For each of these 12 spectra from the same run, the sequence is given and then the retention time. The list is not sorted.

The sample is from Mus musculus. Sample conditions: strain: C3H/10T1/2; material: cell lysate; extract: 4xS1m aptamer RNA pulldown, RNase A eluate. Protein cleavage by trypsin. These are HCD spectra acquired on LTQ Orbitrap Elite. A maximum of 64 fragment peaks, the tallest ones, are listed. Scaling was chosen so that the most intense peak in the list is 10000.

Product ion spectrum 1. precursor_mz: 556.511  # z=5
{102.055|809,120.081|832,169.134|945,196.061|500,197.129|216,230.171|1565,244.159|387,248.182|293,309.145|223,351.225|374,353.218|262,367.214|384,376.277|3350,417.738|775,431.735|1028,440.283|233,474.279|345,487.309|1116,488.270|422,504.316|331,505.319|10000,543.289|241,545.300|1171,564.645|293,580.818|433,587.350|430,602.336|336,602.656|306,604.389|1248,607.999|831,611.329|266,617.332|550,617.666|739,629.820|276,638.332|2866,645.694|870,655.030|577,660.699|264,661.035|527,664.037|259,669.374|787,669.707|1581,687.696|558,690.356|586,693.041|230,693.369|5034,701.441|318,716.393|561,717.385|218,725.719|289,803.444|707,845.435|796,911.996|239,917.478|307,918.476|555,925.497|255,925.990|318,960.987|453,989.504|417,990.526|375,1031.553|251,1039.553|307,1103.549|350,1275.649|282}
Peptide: (+229.16)-ARFEELNADLFRGTLDPVEK(+229.16) - near certain
Ions assigned:
y2: 505.319
b16³⁺: 693.369
y1: 376.277
b9²⁺: 638.332
cleaved tag: 230.171
b7²⁺: 545.300
y2-H2O: 487.309
b5²⁺: 431.735
int(PV-CO): 169.134
immonium F: 120.081
immonium E: 102.055
b5-NH3: 845.435
b14³⁺ iso1: 617.666
b15³⁺: 655.030
b4-NH3: 716.393
b14³⁺: 617.332
b8²⁺: 580.818
b3-NH3: 587.350
y2-H2O²⁺: 244.159
b4²⁺: 367.214
y4²⁺: 351.225
y4: 701.441
b14²⁺ iso1: 925.990
b16²⁺: 1039.553
b12³⁺: 564.645
b17³⁺: 725.719
b9: 1275.649
b9-NH3²⁺: 629.820
b14²⁺: 925.497
b2-NH3: 440.283
int(PV): 197.129
Retention time: 178.0 min

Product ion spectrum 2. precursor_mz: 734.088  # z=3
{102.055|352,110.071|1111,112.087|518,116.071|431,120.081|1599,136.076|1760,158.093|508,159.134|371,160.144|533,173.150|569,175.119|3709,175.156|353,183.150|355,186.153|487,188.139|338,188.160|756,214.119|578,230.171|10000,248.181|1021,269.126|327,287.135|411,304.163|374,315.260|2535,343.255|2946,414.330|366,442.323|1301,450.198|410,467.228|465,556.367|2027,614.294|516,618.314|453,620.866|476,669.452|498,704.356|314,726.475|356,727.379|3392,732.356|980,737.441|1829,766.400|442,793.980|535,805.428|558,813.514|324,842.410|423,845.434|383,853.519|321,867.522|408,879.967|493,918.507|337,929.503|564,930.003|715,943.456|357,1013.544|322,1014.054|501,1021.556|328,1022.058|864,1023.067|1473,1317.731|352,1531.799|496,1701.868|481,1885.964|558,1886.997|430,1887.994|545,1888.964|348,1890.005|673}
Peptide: (+229.16)-IVNLGSSK(+229.16)TDLFYER - near certain
Ions assigned:
cleaved tag: 230.171
y1: 175.119
y5: 727.379
b1: 343.255
a1: 315.260
b3: 556.367
b10²⁺: 737.441
immonium Y: 136.076
immonium F: 120.081
b2: 442.323
y14²⁺ iso1: 930.003
int(VN): 214.119
y14²⁺: 929.503
b11²⁺: 793.980
immonium R-NH3: 112.087
y4: 614.294
y1-NH3: 158.093
b4: 669.452
y11: 1531.799
y13²⁺: 879.967
y3: 467.228
y11²⁺: 766.400
y6: 842.410
y2-NH3: 287.135
y3-NH3: 450.198
b12²⁺: 867.522
y2: 304.163
a2: 414.330
y7: 943.456
b5: 726.475
immonium E: 102.055
b6: 813.514
Retention time: 164.8 min

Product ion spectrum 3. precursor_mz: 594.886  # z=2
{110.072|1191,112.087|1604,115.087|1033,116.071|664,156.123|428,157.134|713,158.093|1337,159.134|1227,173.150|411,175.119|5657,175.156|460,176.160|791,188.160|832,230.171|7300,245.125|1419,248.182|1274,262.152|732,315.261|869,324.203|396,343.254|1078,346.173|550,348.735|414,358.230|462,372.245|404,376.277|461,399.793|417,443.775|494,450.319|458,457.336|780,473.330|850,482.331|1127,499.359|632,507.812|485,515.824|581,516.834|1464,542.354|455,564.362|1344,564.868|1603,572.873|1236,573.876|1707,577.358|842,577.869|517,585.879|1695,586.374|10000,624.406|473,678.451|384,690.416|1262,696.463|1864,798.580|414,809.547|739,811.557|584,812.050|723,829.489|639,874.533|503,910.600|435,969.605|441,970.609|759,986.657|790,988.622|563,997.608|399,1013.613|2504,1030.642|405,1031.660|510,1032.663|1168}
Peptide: (+229.16)-IRITLTSR - very likely
Ions assigned:
precursor-NH3²⁺: 586.374
cleaved tag: 230.171
y1: 175.119
b4-NH3: 696.463
precursor-H2O²⁺: 585.879
immonium R-NH3: 112.087
y2-NH3: 245.125
y1-NH3: 158.093
y6: 690.416
b2-NH3: 482.331
b1: 343.254
a1: 315.261
b5-NH3: 809.547
y2: 262.152
y7-NH3: 829.489
b2: 499.359
y3-NH3: 346.173
b6-NH3: 910.600
b4-NH3²⁺: 348.735
Retention time: 137.1 min

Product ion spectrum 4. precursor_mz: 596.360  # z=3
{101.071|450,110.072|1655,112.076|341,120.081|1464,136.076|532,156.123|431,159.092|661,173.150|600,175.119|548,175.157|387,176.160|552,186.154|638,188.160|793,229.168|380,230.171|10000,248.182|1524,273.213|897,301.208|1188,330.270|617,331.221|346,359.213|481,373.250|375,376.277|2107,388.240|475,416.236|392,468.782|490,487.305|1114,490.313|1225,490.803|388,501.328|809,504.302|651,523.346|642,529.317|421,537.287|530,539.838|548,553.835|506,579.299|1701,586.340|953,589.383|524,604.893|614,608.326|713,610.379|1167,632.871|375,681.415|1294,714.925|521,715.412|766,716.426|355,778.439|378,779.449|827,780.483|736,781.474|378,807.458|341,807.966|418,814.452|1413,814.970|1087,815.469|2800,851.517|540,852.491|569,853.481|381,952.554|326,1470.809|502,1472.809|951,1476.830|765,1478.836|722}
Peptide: (+229.16)-AYDK(+229.16)AVASFK(+229.16) - near certain
Ions assigned:
cleaved tag: 230.171
y1: 376.277
b3: 579.299
immonium F: 120.081
y4: 681.415
b1: 301.208
y3: 610.379
a1: 273.213
y5: 780.483
b5²⁺: 504.302
y2: 523.346
y7²⁺: 604.893
y6: 851.517
immonium Y: 136.076
b6²⁺: 553.835
b4²⁺: 468.782
b8²⁺: 632.871
Retention time: 143.3 min

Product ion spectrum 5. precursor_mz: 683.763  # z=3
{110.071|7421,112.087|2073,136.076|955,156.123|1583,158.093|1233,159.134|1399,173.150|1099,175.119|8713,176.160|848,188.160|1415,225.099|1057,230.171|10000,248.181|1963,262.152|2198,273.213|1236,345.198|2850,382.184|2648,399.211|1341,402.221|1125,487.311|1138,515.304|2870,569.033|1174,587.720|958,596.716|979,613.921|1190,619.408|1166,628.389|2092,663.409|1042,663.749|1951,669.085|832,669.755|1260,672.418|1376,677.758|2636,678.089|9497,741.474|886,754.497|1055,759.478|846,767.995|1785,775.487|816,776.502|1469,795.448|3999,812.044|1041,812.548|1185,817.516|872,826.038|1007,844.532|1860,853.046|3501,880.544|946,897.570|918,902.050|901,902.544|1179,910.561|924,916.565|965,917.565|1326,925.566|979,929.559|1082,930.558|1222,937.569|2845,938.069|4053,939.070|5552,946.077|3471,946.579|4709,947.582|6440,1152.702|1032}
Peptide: (+229.16)-DGLIIRK(+229.16)PVTVHSR - near certain
Ions assigned:
cleaved tag: 230.171
precursor-NH3³⁺: 678.089
y1: 175.119
immonium H: 110.071
y7: 795.448
y13²⁺: 853.046
b3: 515.304
b1: 345.198
y3-NH3: 382.184
precursor-H2O³⁺: 677.758
y2: 262.152
b4: 628.389
immonium R-NH3: 112.087
y13-NH3²⁺: 844.532
y11²⁺: 767.995
b10²⁺: 776.502
y3: 399.211
y1-NH3: 158.093
y13³⁺: 569.033
b7-NH3²⁺: 619.408
a3: 487.311
b2: 402.221
int(HS): 225.099
y8: 1152.702
b11²⁺: 826.038
b6-NH3: 880.544
b6: 897.570
b5: 741.474
y11-NH3²⁺: 759.478
Retention time: 132.0 min

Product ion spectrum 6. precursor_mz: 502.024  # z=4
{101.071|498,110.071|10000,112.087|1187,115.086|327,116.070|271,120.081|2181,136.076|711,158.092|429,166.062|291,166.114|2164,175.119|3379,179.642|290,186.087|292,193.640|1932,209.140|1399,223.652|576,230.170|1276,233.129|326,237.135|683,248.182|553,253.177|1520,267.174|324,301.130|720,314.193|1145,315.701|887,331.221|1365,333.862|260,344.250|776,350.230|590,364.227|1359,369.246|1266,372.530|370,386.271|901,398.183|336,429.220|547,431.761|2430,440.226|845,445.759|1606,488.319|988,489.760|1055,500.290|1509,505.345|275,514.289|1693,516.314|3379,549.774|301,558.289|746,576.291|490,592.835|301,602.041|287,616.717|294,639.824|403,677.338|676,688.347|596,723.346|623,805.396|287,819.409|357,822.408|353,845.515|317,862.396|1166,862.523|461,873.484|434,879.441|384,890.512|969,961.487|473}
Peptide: (+229.16)-RFPPYHVGQTFDRR - near certain
Ions assigned:
immonium H: 110.071
y1: 175.119
b2-NH3: 516.314
immonium F: 120.081
y2²⁺: 166.114
b1²⁺: 193.640
b6²⁺: 514.289
b5²⁺: 445.759
int(HV-CO): 209.140
y2: 331.221
b4²⁺: 364.227
cleaved tag: 230.170
immonium R-NH3: 112.087
y2-NH3: 314.193
y8²⁺: 489.760
b5: 890.512
b1: 386.271
b3²⁺: 315.701
y7²⁺: 440.226
y9²⁺: 558.289
int(YH): 301.130
immonium Y: 136.076
int(HV): 237.135
y5-NH3: 677.338
y11²⁺: 688.347
y3-NH3: 429.220
immonium Q: 101.071
y4-NH3: 576.291
y8-NH3: 961.487
b5-NH3: 873.484
y1-NH3: 158.092
y10²⁺: 639.824
y7: 879.441
y9³⁺: 372.530
int(PYH): 398.183
b2²⁺: 267.174
y9-NH3²⁺: 549.774
int(GQ): 186.087
y6-NH3: 805.396
a2: 505.345
Retention time: 129.3 min

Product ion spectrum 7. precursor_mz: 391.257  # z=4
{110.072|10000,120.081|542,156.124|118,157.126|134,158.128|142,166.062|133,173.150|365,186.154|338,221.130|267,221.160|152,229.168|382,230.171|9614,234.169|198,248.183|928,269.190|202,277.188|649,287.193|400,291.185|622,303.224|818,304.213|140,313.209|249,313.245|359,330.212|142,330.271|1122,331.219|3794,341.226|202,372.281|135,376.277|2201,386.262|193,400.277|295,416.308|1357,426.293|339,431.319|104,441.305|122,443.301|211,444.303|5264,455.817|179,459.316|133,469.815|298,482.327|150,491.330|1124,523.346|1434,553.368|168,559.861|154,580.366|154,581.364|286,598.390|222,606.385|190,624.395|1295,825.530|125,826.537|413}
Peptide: (+229.16)-TLHK(+229.16)TFK(+229.16) - near certain
Ions assigned:
immonium H: 110.072
cleaved tag: 230.171
b2: 444.303
b1: 331.219
y1: 376.277
y2: 523.346
a2: 416.308
y3: 624.395
y4²⁺: 491.330
a1: 303.224
b3²⁺: 291.185
immonium F: 120.081
b2-H2O: 426.293
b4²⁺: 469.815
b3: 581.364
y3-H2O: 606.385
a3: 553.368
y5²⁺: 559.861
y4-H2O²⁺: 482.327
int(K(+229.16)T): 459.316
int(K(+229.16)T-H2O): 441.305
int(K(+229.16)T-CO): 431.319
Retention time: 128.9 min

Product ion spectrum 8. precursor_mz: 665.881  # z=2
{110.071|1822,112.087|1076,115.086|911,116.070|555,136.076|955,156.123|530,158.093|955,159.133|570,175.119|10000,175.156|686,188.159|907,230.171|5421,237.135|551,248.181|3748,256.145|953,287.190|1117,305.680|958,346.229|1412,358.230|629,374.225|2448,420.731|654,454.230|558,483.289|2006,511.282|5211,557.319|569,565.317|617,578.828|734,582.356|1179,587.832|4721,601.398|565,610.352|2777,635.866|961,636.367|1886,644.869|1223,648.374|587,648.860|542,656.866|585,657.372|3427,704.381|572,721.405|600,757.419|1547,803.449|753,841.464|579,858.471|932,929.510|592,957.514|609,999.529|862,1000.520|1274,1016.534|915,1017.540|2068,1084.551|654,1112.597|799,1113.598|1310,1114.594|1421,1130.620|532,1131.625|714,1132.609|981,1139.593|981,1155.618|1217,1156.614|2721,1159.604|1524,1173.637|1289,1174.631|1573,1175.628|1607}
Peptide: (+229.16)-GSHVFTAARR - near certain
Ions assigned:
y1: 175.119
cleaved tag: 230.171
b3: 511.282
precursor-NH3²⁺: 657.372
b4: 610.352
b2: 374.225
a3: 483.289
immonium H: 110.071
b5: 757.419
a2: 346.229
a4: 582.356
b1: 287.190
immonium R-NH3: 112.087
y1-NH3: 158.093
b6: 858.471
y7-NH3: 803.449
b9²⁺: 578.828
b6-H2O²⁺: 420.731
y6: 721.405
b7: 929.510
precursor-H2O²⁺: 656.866
y6-NH3: 704.381
y5-NH3: 557.319
int(HV): 237.135
Retention time: 109.7 min

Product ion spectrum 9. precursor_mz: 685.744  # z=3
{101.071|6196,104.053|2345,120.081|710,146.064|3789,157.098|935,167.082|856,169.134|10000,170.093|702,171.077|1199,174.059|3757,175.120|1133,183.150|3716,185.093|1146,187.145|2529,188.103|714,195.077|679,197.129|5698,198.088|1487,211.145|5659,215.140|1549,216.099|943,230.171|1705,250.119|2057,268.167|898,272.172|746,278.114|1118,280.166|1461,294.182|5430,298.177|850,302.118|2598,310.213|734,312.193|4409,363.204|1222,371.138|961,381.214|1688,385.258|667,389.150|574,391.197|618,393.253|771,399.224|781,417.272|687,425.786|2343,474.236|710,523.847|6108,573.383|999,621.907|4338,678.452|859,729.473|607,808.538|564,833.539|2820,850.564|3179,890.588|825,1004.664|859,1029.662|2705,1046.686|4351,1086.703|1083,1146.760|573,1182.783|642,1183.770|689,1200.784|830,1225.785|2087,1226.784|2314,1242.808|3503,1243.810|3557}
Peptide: (+42.01)-MQSPLTIPVPVPVLRLPR - near certain
Ions assigned:
immonium Q: 101.071
y9²⁺: 523.847
int(PVP): 294.182
int(PLT): 312.193
y9: 1046.686
y11²⁺: 621.907
a1: 146.064
b1: 174.059
y11 iso1: 1243.810
y11: 1242.808
y7: 850.564
y7-NH3: 833.539
y9-NH3: 1029.662
b2: 302.118
immonium M: 104.053
y7²⁺: 425.786
y11-NH3 iso1: 1226.784
y11-NH3: 1225.785
int(SPL-H2O): 280.166
y1: 175.120
y10²⁺: 573.383
b3-H2O: 371.138
y12²⁺: 678.452
int(SPL): 298.177
int(SPLT): 399.224
int(PVPV): 393.253
y2: 272.172
int(IPV): 310.213
y7-NH3²⁺: 417.272
y3: 385.258
b3: 389.150
Retention time: 194.4 min

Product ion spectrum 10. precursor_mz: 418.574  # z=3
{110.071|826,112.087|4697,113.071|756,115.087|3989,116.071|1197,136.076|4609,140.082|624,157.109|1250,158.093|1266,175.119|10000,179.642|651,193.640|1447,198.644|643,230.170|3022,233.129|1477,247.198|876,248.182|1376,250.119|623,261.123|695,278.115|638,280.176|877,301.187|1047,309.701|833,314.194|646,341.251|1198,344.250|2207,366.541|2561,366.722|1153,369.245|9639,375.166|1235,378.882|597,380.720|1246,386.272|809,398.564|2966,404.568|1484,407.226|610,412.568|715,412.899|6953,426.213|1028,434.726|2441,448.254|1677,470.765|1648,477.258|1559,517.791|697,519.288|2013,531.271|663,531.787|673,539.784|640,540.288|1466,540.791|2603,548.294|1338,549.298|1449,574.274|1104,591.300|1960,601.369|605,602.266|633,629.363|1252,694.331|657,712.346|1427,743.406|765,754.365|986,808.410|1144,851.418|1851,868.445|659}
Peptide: (+229.16)-RPYNYRR - very likely
Ions assigned:
y1: 175.119
precursor-NH3³⁺: 412.899
immonium R-NH3: 112.087
immonium Y: 136.076
cleaved tag: 230.170
y6²⁺: 434.726
y4-NH3: 591.300
y6-NH3: 851.418
y3-NH3: 477.258
b1²⁺: 193.640
y1-NH3: 158.093
b3-NH3: 629.363
y1-H2O: 157.109
b4²⁺: 380.720
int(PYN): 375.166
y6-NH3²⁺: 426.213
y5-NH3: 754.365
b1: 386.272
b4-NH3: 743.406
precursor-H2O³⁺: 412.568
b6-NH3²⁺: 531.787
y6: 868.445
int(PYNYR): 694.331
y2-NH3: 314.194
Retention time: 104.1 min

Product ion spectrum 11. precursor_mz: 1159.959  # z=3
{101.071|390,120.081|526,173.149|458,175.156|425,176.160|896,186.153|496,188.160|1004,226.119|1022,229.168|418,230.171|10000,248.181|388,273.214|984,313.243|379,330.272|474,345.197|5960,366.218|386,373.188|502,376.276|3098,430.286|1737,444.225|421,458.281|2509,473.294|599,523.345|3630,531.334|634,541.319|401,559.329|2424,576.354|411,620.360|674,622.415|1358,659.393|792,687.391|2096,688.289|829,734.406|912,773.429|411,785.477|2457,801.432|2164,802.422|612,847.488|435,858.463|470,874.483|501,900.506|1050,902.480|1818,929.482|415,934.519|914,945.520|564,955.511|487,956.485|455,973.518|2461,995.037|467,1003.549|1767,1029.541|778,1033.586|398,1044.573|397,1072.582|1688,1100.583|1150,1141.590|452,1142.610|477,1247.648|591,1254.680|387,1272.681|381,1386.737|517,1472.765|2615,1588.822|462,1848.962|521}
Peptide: (+229.16)-DLTQNTAVSINFK(+229.16)DPQFAEDYVFK(+229.16) - near certain
Ions assigned:
cleaved tag: 230.171
b1: 345.197
y2: 523.345
y1: 376.276
y10: 1472.765
b2: 458.281
b7: 973.518
y4: 785.477
b3: 559.329
b5: 801.432
b4: 687.391
b6: 902.480
b14²⁺: 1003.549
a2: 430.286
b8: 1072.582
y3: 622.415
y7: 1100.583
y5: 900.506
int(PQ): 226.119
int(NFK(+229.16)D): 734.406
a4: 659.393
y6: 1029.541
int(FK(+229.16)D): 620.360
a3: 531.334
int(K(+229.16)D): 473.294
y8: 1247.648
a7: 945.520
immonium F: 120.081
b11: 1386.737
int(PQF): 373.188
a6: 874.483
b7-H2O: 955.511
b14-NH3²⁺: 995.037
b7-NH3: 956.485
int(PQFA): 444.225
b3-H2O: 541.319
immonium Q: 101.071
b10-H2O: 1254.680
Retention time: 190.9 min

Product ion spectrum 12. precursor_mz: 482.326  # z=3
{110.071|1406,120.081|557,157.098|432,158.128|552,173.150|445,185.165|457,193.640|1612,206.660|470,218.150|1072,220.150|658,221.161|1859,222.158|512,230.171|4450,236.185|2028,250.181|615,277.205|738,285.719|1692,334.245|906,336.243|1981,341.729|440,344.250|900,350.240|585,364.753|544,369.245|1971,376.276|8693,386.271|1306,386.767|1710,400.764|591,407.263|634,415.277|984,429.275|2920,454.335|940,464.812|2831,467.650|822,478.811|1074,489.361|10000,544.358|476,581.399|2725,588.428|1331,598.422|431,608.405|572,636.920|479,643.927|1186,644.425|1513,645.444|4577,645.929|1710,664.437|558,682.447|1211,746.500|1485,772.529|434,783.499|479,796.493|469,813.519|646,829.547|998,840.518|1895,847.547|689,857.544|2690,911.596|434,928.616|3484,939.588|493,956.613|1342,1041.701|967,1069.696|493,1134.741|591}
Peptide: (+229.16)-RLVTTGVLK(+229.16) - near certain
Ions assigned:
y2: 489.361
y1: 376.276
cleaved tag: 230.171
a7: 928.616
b6²⁺: 429.275
b3-NH3: 581.399
b6: 857.544
b6-NH3: 840.518
b1²⁺: 193.640
y5: 746.500
b7: 956.613
y3: 588.428
b1: 386.271
b4-NH3: 682.447
b7²⁺: 478.811
a6: 829.547
a8: 1041.701
y6: 847.547
b2²⁺: 250.181
b5²⁺: 400.764
b4²⁺: 350.240
b7-NH3: 939.588
b8: 1069.696
b5-NH3: 783.499
b4-NH3²⁺: 341.729
int(GV): 157.098
b3: 598.422
Retention time: 139.7 min